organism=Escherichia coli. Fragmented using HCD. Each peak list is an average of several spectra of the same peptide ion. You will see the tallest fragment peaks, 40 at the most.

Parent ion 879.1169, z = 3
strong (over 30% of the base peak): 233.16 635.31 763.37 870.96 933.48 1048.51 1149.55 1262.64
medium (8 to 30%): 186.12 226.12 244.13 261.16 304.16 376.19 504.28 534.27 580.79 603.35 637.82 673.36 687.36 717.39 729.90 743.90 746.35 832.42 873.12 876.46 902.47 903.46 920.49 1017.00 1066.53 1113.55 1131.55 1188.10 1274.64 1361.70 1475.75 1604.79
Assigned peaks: 534.27 y(4) | 635.31 y(5) | 763.37 y(6) | 876.46 y(7) | 933.48 y(8) | 1048.51 y(9) | 1149.55 y(10) | 1262.64 y(11) | 1361.70 y(12) | 1475.75 y(13) | 1604.79 y(14) | 902.47 y(16)++ | 1017.00 y(18)++ | 1066.53 y(19)++ | 1188.10 y(21)++ | 261.16 b(2) | 376.19 b(3) | 504.28 b(4) | 603.35 b(5) | 717.39 b(6) | 832.42 b(7) | 903.46 b(8) | 1274.64 b(11) | 637.82 b(11)++ | 687.36 b(12)++ | 743.90 b(13)++ | 746.35 y(6)-NH3 | 1131.55 y(10)-H2O | 244.13 b(4)-NH3++ | 233.16 a(2) | 873.12 parent-H2O+++
First choice: FIDKVNDAKENVLTDGIQTFPDR
Estimated probability: 0.99
PTMs: none; Elemental formula: C116H183N31O39; Source protein: Putative glucose-6-phosphate 1-epimerase (yeaD, P39173); Location: 184-206